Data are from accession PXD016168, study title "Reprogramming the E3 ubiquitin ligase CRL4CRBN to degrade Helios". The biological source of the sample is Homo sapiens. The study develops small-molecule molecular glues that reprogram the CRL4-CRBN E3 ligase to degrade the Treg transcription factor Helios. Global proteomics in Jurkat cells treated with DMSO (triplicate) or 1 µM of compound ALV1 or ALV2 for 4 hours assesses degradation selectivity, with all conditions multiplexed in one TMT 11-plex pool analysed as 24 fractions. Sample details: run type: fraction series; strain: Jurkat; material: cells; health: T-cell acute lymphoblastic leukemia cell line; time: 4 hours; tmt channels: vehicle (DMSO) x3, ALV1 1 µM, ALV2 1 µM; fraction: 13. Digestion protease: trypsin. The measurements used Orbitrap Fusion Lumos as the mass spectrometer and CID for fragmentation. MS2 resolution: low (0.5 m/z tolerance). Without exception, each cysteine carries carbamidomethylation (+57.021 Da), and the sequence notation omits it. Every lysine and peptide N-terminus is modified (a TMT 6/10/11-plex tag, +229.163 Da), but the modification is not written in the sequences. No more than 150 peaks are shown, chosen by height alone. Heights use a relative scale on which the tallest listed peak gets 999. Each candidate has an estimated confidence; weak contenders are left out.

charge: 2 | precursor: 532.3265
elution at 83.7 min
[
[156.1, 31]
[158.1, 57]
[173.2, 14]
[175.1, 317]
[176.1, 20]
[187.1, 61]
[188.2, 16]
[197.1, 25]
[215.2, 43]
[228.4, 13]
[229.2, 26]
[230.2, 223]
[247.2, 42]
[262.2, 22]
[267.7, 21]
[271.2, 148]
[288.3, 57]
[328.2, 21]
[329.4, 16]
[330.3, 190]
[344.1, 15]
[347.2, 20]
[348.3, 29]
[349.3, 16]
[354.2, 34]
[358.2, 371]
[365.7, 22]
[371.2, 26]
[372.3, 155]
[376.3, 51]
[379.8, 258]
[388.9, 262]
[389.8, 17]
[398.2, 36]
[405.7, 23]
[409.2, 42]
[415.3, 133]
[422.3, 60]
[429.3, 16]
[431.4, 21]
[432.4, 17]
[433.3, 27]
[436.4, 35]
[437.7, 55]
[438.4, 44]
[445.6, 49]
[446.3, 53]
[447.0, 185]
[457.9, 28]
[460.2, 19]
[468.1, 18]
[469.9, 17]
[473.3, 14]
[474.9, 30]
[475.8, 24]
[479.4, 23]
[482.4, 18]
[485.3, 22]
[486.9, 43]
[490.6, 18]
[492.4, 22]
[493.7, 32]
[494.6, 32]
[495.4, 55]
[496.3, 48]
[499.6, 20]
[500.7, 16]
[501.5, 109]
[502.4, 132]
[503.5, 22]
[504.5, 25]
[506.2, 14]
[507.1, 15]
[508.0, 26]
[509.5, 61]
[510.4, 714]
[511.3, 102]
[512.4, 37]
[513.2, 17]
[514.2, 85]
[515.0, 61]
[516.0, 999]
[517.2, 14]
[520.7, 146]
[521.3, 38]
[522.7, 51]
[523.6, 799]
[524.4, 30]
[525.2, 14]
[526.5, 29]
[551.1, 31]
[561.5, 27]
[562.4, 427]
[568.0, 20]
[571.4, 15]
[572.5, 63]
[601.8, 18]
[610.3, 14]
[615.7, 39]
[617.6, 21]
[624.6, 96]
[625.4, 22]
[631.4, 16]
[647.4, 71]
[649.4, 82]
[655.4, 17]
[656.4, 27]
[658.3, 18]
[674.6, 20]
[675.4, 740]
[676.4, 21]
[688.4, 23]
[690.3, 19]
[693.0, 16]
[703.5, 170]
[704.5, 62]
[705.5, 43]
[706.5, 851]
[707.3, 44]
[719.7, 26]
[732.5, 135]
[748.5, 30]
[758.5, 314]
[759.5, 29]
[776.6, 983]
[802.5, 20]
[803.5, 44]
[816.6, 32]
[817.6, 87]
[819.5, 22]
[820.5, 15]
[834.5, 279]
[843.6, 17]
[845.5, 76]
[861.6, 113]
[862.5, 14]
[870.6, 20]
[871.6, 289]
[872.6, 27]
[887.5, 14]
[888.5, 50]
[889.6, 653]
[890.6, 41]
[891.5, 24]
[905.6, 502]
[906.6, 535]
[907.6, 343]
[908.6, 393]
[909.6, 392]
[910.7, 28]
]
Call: QGFITLR (0.99)
Modifications: only the fixed ones
Chemical formula: C46[13C]4H83N12[15N]O12
Calculated monoisotopic mass: 1062.6389 Da
Mass error: -0.4 ppm
Intensity explained: 43%
Protein match: Midasin (MDN1, Q9NU22)
Observed mass: 1062.638 Da
Residues the ladder does not order: none
Peak annotations:
y1-NH3+	158.1
y1+	175.1
y2-NH3+	271.2
y2+	288.3
a1+	330.3
b1+	358.2
y3-NH3+	372.3
b2+	415.3
y4-NH3+	485.3
y4+	502.4
y4+ isotope	503.5
precursor-H2O++	523.6
b3+	562.4
y5+	649.4
b4+	675.4
b4+ isotope	676.4
y6+	706.5
y6+ isotope	707.3
b5-H2O+	758.5
b5+	776.6
a6+	861.6
b6-H2O+	871.6
b6+	889.6
b6+ isotope	890.6